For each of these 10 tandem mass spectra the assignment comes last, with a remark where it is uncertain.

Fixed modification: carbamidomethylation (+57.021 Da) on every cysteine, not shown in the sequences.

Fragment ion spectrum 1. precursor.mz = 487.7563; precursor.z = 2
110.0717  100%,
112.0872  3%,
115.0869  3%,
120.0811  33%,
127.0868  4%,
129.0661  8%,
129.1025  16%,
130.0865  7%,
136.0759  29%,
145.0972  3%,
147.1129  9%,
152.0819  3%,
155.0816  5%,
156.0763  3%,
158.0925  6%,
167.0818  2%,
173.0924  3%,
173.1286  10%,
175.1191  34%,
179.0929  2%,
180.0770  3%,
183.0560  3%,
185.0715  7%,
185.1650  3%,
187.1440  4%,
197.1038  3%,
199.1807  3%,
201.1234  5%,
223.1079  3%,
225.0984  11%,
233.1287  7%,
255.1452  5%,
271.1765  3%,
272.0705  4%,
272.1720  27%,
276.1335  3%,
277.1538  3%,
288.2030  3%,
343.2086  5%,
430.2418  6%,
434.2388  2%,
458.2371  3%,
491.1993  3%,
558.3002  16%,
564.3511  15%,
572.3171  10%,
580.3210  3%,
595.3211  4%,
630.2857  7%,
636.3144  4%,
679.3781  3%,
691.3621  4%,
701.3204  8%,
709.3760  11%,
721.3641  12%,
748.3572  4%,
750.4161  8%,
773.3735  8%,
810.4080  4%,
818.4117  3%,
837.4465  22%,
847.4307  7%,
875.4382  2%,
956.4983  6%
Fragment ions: {"175.12": "y1 +R", "288.20": "y2 +I", "564.35": "y4 +LY", "679.38": "y5 +D", "750.42": "y6 +A", "837.45": "y7 +S", "225.10": "b2 +HS", "158.09": "y1-NH3", "271.18": "y2-NH3", "434.24": "y3-NH3", "197.10": "a2", "277.15": "internal-LY", "110.07": "immonium H", "112.09": "immonium R-NH3", "136.08": "immonium Y"}
Best match: HSADLYIR
ID confidence: probable
Other candidates: none
Matched intensity: 44%; Measured neutral mass: 973.498 Da; Stretches of unproven order: L5-Y6

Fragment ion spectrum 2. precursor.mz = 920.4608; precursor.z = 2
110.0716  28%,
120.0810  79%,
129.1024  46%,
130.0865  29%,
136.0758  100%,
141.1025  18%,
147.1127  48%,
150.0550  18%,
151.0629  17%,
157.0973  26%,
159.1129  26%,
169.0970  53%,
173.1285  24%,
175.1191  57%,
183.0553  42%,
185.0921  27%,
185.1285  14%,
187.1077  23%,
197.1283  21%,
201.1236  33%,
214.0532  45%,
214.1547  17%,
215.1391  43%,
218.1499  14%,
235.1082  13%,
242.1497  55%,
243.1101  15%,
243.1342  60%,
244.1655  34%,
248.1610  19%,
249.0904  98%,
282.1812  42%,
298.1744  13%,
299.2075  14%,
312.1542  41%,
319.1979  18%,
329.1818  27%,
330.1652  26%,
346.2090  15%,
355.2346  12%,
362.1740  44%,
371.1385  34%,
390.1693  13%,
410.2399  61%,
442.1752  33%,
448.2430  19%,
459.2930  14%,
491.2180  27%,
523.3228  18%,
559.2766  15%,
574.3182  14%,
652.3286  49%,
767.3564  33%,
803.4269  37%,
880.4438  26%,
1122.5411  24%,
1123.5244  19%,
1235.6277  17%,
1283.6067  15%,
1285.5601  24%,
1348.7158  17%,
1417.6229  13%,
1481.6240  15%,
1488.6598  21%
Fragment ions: none
Best match: no reliable match
Measured neutral mass: 1838.907 Da

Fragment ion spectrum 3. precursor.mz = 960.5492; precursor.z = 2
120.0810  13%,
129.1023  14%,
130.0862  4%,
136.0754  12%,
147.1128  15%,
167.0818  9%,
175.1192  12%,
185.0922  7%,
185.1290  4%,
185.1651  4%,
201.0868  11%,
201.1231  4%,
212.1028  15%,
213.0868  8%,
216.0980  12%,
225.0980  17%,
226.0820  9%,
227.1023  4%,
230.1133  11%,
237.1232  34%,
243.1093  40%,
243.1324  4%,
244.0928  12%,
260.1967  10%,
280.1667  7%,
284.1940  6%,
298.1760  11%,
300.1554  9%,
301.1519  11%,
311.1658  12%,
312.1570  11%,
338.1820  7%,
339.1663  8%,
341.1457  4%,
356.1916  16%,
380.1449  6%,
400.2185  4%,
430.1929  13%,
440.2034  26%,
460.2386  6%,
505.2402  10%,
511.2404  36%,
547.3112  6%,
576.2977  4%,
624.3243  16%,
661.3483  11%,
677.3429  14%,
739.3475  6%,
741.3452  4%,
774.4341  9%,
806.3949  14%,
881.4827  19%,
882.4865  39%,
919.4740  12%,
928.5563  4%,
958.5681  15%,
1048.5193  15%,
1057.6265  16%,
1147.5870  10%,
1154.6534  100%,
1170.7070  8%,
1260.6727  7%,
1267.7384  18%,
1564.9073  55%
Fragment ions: {"175.12": "y1 +R", "928.56": "y9", "1154.65": "y11 +PE", "1267.74": "y12 +L", "1564.91": "y15 +PSL", "243.11": "b2 +QN", "356.19": "b3 +L", "225.10": "b2-H2O", "226.08": "b2-NH3", "338.18": "b3-H2O", "339.17": "b3-NH3", "280.17": "internal-LPS-H2O", "298.18": "internal-LPS"}
Best match: QNLPSLLPEISAIANALR
ID confidence: favoured
Other candidates: none
Measured neutral mass: 1919.084 Da

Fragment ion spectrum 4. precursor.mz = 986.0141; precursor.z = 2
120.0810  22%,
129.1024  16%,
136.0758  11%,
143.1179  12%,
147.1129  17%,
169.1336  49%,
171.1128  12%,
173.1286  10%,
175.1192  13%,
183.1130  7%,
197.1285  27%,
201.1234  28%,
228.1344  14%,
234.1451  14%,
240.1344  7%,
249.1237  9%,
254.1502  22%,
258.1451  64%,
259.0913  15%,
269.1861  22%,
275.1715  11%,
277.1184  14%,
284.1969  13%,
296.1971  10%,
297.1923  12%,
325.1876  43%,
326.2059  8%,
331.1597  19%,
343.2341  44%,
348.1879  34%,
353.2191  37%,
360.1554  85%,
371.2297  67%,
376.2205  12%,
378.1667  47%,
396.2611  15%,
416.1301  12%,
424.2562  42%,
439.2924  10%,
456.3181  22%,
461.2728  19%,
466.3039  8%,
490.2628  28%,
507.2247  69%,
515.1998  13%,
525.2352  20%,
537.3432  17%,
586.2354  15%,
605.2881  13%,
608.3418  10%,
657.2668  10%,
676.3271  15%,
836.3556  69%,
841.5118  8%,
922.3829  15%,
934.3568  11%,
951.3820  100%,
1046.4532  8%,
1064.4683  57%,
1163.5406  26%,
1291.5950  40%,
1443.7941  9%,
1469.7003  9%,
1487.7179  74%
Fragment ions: none
Best match: no peptide assigned
Measured neutral mass: 1970.014 Da

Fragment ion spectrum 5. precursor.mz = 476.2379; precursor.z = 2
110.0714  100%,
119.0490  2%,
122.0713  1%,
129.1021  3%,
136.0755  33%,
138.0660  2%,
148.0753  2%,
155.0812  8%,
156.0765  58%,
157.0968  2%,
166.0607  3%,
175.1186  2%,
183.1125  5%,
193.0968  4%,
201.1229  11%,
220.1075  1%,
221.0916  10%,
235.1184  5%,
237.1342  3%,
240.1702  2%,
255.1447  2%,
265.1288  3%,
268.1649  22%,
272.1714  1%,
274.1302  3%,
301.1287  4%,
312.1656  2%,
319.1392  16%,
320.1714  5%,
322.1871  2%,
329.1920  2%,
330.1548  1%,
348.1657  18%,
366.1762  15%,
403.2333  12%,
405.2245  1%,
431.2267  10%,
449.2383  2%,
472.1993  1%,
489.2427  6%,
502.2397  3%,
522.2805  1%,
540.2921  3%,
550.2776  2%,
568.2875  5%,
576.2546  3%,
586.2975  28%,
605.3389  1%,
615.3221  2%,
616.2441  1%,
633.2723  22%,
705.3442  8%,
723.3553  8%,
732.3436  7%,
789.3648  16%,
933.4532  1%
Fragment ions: {"175.12": "y1 +R", "322.19": "y2 +F", "586.30": "y4 +YT", "237.13": "b2 +HV", "366.18": "b3 +E", "405.22": "y3-H2O", "568.29": "y4-H2O", "348.17": "b3-H2O", "110.07": "immonium H", "136.08": "immonium Y"}
Best match: HVEYTFR
ID confidence: uncertain
Other candidates: none
Measured neutral mass: 950.461 Da

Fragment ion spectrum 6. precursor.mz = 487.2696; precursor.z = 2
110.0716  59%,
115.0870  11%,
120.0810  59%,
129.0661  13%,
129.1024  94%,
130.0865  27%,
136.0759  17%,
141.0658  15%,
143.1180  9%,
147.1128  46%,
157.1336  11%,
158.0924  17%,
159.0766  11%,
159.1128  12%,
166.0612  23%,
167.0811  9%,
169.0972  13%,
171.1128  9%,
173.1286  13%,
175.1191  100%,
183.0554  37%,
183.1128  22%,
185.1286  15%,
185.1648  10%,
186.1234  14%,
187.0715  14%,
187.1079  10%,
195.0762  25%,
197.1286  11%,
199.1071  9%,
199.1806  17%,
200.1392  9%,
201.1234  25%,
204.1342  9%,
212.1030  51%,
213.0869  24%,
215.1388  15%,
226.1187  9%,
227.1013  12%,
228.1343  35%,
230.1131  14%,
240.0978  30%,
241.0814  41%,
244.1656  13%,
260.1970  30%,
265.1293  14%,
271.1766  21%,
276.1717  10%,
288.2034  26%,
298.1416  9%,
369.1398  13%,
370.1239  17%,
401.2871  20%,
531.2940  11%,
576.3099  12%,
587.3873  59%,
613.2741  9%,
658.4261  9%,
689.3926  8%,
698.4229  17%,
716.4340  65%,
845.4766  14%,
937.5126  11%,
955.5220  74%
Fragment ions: {"175.12": "y1 +R", "288.20": "y2 +L", "401.29": "y3 +L", "587.39": "y5 +VS", "716.43": "y6 +E", "845.48": "y7 +E", "158.09": "y1-NH3", "271.18": "y2-NH3", "698.42": "y6-H2O", "240.10": "b2-H2O", "241.08": "b2-NH3", "369.14": "b3-H2O", "370.12": "b3-NH3", "230.11": "a2"}
Best match: QEEVSLLR
ID confidence: probable
Other candidates: none
Matched intensity: 31%; Measured neutral mass: 972.525 Da; Stretches of unproven order: V4-S5

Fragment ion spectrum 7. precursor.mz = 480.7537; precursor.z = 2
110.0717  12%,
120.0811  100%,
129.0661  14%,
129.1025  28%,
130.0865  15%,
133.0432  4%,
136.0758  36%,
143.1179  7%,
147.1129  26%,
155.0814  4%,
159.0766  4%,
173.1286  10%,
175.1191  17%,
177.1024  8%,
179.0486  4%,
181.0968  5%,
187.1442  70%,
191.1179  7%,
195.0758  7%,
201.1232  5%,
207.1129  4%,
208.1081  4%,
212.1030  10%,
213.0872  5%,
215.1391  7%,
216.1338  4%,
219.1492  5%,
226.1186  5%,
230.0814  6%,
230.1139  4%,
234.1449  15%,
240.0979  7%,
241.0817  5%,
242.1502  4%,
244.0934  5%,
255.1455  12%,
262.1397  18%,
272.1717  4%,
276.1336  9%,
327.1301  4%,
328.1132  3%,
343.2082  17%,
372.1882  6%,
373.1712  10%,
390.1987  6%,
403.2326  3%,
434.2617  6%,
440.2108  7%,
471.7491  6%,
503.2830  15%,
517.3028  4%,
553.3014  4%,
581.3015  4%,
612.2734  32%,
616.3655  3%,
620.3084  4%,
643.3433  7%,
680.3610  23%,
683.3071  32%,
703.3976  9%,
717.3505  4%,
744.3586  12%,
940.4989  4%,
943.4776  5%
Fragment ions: {"147.11": "y1 +K", "262.14": "y2 +D", "390.20": "y3 +Q", "503.28": "y4 +L", "616.37": "y5 +L", "703.40": "y6 +S", "129.10": "y1-H2O", "130.09": "y1-NH3", "372.19": "y3-H2O", "373.17": "y3-NH3", "240.10": "b2-H2O", "241.08": "b2-NH3", "327.13": "b3-H2O", "328.11": "b3-NH3", "440.21": "b4-H2O", "553.30": "b5-H2O", "230.11": "a2", "471.75": "precursor-H2O++"}
Best match: QESLLQDK
ID confidence: secure
Other candidates: none
Matched intensity: 24%; Measured neutral mass: 959.493 Da; Stretches of unproven order: Q1-E2

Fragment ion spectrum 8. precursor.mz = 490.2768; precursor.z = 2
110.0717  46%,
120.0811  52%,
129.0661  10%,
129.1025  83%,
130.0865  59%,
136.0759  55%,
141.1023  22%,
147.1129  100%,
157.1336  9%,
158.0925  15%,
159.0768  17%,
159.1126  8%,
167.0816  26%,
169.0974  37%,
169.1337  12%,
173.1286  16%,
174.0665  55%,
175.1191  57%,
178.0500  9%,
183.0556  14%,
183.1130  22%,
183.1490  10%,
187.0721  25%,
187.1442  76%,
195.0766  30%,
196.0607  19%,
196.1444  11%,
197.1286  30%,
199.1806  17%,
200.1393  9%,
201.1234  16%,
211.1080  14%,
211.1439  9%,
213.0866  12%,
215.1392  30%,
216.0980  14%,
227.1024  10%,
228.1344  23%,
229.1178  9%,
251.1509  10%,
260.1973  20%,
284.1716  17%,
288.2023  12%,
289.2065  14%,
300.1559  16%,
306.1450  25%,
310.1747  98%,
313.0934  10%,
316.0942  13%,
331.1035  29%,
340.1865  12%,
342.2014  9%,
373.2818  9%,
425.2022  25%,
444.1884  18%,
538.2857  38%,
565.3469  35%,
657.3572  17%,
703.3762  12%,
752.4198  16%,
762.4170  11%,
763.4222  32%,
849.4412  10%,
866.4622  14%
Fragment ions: {"147.11": "y1 +K", "310.17": "y2 +Y", "425.20": "y3 +D", "538.29": "y4 +I", "752.42": "y6 +TI", "866.46": "y7 +N", "228.13": "b2 +IN", "129.10": "y1-H2O", "130.09": "y1-NH3", "849.44": "y7-NH3", "211.11": "b2-NH3", "200.14": "a2", "342.20": "internal-IID", "136.08": "immonium Y"}
Best match: INTIIDYK
ID confidence: probable
Other candidates: none
Matched intensity: 34%; Measured neutral mass: 978.539 Da; Stretches of unproven order: T3-I4

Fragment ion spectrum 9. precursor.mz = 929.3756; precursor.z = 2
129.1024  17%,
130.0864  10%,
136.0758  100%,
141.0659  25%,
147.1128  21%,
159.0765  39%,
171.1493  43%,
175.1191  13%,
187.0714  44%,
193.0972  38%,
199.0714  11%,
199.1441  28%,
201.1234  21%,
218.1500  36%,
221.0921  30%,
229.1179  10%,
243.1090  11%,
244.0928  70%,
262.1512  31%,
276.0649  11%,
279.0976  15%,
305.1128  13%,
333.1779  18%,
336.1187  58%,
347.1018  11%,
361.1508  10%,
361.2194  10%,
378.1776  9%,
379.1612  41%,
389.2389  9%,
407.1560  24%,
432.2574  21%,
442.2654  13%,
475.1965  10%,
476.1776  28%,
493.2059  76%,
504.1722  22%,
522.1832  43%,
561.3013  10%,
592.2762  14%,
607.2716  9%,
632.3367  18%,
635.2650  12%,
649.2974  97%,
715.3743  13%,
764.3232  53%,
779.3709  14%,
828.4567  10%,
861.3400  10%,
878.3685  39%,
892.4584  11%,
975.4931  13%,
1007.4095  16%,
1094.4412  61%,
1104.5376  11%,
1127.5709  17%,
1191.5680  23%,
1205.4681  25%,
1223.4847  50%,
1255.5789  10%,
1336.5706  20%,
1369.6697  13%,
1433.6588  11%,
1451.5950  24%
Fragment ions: none
Best match: unassigned
Measured neutral mass: 1856.737 Da

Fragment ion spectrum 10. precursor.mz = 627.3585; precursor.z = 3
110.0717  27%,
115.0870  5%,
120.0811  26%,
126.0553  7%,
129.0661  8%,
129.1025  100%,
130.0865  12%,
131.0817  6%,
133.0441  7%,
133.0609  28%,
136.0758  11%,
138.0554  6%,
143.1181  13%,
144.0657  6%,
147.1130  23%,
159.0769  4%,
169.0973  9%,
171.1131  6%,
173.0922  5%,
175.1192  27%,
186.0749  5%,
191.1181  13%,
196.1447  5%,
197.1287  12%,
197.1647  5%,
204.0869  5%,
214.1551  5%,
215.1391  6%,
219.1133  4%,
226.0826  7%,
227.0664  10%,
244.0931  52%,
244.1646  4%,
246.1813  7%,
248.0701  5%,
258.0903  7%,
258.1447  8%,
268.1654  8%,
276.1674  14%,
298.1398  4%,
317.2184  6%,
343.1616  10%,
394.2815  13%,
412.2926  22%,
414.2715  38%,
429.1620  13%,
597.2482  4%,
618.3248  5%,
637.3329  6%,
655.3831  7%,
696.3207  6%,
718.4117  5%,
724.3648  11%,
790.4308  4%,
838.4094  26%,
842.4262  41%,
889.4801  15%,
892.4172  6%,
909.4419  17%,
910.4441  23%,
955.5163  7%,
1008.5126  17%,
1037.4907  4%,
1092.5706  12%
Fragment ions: none
Best match: no reliable match
Measured neutral mass: 1879.054 Da

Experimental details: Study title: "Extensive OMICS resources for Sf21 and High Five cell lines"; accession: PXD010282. The study's record names Spodoptera frugiperda and Trichoplusia ni. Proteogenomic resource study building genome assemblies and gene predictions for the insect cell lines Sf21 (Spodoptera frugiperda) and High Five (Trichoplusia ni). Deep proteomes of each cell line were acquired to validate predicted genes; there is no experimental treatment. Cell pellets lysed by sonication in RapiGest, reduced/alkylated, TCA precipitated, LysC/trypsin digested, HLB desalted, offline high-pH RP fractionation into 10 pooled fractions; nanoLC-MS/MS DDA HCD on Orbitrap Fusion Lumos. Protease: trypsin. Note that fragments of known charge are reported as if singly charged.